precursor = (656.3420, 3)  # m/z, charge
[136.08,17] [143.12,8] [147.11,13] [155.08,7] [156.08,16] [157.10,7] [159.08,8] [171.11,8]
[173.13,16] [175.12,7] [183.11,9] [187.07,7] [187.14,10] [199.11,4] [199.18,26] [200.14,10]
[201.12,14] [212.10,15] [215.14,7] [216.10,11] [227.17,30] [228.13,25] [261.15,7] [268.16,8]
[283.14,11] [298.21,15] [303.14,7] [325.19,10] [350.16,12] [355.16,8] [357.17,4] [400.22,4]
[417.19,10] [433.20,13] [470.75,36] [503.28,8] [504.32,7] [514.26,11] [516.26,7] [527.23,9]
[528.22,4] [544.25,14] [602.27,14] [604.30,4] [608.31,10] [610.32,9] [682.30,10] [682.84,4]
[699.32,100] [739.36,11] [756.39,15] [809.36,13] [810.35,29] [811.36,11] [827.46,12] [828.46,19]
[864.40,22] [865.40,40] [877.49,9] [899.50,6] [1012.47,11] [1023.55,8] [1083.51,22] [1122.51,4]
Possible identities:
1. LNATNIELATVQPGQNFH [0.99]
PTMs: none | Elemental formula: C86H135N25O28 | Precursor mass error: +6.8 ppm | Bond coverage: 9 of 17 | Precursor neutral mass: 1966.004 Da
Fragment annotation:
[136.08,17][?] [143.12,8][?] [147.11,13][?] [155.08,7][?] [156.08,16][y1] [157.10,7][?] [159.08,8][?] [171.11,8][?]
[173.13,16][?] [175.12,7][?] [183.11,9][?] [187.07,7][?] [187.14,10][?] [199.11,4][?] [199.18,26][?] [200.14,10][a2]
[201.12,14][?] [212.10,15][?] [215.14,7][?] [216.10,11][?] [227.17,30][?] [228.13,25][b2] [261.15,7][?] [268.16,8][?]
[283.14,11][int QPG] [298.21,15][?] [303.14,7][y2] [325.19,10][int VQP] [350.16,12][y6^2] [355.16,8][?] [357.17,4][int NIE] [400.22,4][b4]
[417.19,10][y3] [433.20,13][?] [470.75,36][?] [503.28,8][?] [504.32,7][?] [514.26,11][b5] [516.26,7][?] [527.23,9][?]
[528.22,4][y4-NH3] [544.25,14][int PGQNF] [602.27,14][y5] [604.30,4][?] [608.31,10][?] [610.32,9][b6-NH3] [682.30,10][?] [682.84,4][?]
[699.32,100][y6] [739.36,11][b7-NH3] [756.39,15][b7] [809.36,13][?] [810.35,29][y7-NH3] [811.36,11][?] [827.46,12][?] [828.46,19][?]
[864.40,22][?] [865.40,40][?] [877.49,9][?] [899.50,6][?] [1012.47,11][?] [1023.55,8][b10-H2O] [1083.51,22][?] [1122.51,4][?]

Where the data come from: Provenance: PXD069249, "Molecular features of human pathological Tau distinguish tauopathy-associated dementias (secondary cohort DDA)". The sample comes from Homo sapiens. Experimental condition: material: brain tissue, Brodmann area 39; extract: sarkosyl-insoluble fraction; clinical group: corticobasal degeneration. Enzymatic digestion was performed using trypsin. Instrument used: Q Exactive HF. Fragmentation used: HCD.